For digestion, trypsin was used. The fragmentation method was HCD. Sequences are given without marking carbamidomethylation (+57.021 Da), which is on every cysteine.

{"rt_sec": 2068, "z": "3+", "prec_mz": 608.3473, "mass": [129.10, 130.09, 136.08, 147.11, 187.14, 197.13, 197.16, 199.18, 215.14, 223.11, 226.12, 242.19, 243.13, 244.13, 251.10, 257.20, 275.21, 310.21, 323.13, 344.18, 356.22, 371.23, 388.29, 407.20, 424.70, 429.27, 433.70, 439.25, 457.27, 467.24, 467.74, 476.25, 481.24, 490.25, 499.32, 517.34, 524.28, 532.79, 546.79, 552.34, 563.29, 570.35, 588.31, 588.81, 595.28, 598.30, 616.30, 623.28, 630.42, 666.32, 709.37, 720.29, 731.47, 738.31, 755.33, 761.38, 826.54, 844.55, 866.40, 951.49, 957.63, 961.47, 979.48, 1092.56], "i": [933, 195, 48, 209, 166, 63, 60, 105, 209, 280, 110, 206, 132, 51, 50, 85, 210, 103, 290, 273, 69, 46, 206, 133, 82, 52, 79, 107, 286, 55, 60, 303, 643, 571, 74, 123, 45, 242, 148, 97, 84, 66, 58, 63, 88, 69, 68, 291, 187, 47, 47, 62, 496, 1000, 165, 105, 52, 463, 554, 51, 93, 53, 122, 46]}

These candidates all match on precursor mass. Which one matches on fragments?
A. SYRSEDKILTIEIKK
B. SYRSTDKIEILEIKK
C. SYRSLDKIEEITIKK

The peptide is SYRSEDKILTIEIKK (A).

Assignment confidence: near certain, 99%
Marked peaks:
mz,ion
129.10,y1-H2O
130.09,y1-NH3
136.08,immonium Y
147.11,y1
187.14,int LT-CO
197.13,int LT-H2O
215.14,int LT
223.11,a2
242.19,int KI
243.13,int IE
244.13,int DK
251.10,b2
257.20,y2-H2O
275.21,y2
344.18,int TIE
356.22,int IEI
371.23,int EIK
388.29,y3
407.20,b3
424.70,b7-H2O²⁺
433.70,b7²⁺
457.27,int LTIE
481.24,b8-H2O²⁺
490.25,b8²⁺
499.32,y4-H2O
517.34,y4
546.79,b9²⁺
588.31,b10-H2O²⁺
588.81,b10-H2O²⁺ isotope
595.28,a5
623.28,b5
630.42,y5
709.37,b12-H2O²⁺
720.29,b6-H2O
731.47,y6
738.31,b6
826.54,y7-H2O
844.55,y7
866.40,b7
951.49,a8
957.63,y8
961.47,b8-H2O
979.48,b8
1092.56,b9